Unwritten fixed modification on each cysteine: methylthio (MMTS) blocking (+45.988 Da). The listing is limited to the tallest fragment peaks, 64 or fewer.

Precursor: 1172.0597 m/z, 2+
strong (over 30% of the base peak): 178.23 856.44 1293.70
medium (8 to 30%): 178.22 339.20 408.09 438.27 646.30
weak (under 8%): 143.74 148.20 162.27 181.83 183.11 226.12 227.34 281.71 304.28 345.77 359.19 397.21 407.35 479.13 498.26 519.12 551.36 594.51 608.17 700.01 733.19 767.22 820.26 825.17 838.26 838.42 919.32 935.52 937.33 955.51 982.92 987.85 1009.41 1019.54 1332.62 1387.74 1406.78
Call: VTEECEEAIPQLVPIGETPDK
Reliability: probable, 90%
PTMs: only the fixed ones
Elemental formula: C100H163N23O37S2
Monoisotopic mass: 2342.1022 Da
Backbone bonds with an ion: 6 of 20
From protein: Ribosomal L1 domain-containing protein 1 (Rsl1d1, Q8BVY0)
Residues: 343-363
Observed mass: 2342.105 Da
Order not shown by the fragments: V1-A8, P10-L12, P14-I15, G16-T18, P19-K21
Fragment matches: 1293.70 (y12) | 856.44 (y8) | 438.27 (int PQLV) | 646.30 (y6) | 339.20 (int IPQ) | 408.09 (int EEC) | 838.42 (y8-H2O) | 937.33 (b8) | 359.19 (y3) | 955.51 (y9) | 1406.78 (y13) | 919.32 (b8-H2O) | 479.13 (int CEEA) | 498.26 (int PIGET) | 397.21 (int PIGE) | 226.12 (int PQ) | 183.11 (b2-H2O)

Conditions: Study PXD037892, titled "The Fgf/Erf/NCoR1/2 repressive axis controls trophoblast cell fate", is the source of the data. The analysed material came from Mus musculus. Experimental condition: strain: TSGFP trophoblast stem cell line; material: trophoblast stem cells; genotype: Tbl1x-3xFlag overexpression; treatment: PD0325901; dose: 3 µM; extract: anti-FLAG co-immunoprecipitation of nuclear extract, on-bead digest; method: Orbitrap Fusion Lumos. Digestion of the proteins employed trypsin. For these spectra the fragmentation method was HCD.